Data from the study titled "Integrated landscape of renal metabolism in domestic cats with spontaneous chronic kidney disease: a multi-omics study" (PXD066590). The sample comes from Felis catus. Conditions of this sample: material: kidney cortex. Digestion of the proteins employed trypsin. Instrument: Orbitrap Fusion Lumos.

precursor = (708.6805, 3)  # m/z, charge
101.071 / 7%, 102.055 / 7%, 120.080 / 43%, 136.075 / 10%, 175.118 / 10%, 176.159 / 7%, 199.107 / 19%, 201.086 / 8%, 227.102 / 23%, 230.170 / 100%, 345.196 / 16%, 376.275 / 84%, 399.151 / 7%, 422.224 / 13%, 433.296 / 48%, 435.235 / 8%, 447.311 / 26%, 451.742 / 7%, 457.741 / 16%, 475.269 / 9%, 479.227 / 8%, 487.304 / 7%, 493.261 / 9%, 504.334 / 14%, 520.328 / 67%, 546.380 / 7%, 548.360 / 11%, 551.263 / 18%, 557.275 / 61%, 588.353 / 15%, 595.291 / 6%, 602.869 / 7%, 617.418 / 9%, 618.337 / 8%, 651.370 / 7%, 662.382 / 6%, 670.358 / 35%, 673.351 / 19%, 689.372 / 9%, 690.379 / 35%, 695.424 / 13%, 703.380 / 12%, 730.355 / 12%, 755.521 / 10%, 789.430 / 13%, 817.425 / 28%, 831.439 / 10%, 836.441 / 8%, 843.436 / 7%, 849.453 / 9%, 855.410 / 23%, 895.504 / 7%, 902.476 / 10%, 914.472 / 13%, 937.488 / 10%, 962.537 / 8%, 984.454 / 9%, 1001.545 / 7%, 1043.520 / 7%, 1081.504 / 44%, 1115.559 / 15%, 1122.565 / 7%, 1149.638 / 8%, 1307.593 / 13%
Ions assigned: 175.118 = y1, 435.235 = y3, 855.410 = y6, 984.454 = y7, 1081.504 = y8, 1307.593 = y10, 345.196 = b1, 557.275 = b3, 670.358 = b4, 817.425 = b5, 914.472 = b6, 1043.520 = b7, 1122.565 = b8-H2O, 789.430 = a5, 102.055 = imm(E), 120.080 = imm(F), 136.075 = imm(Y), 230.170 = intact tag
Peptide call: [+229.1629]-DPDIFPEPESFWPYR (0.99)
Modified residues: a TMT 6/10/11-plex tag on the N-terminus
Elemental formula: C99[13C]4H139N20[15N]O28
Error: -0.3 ppm
Cleavages seen: 10 of 14
Source protein: Cytochrome P450 family 27 subfamily A member 1 (CYP27A1, A0ABI7YWZ8)
Location: 438-452
Protein's organism: Felis catus
Measured neutral mass: 2123.020 Da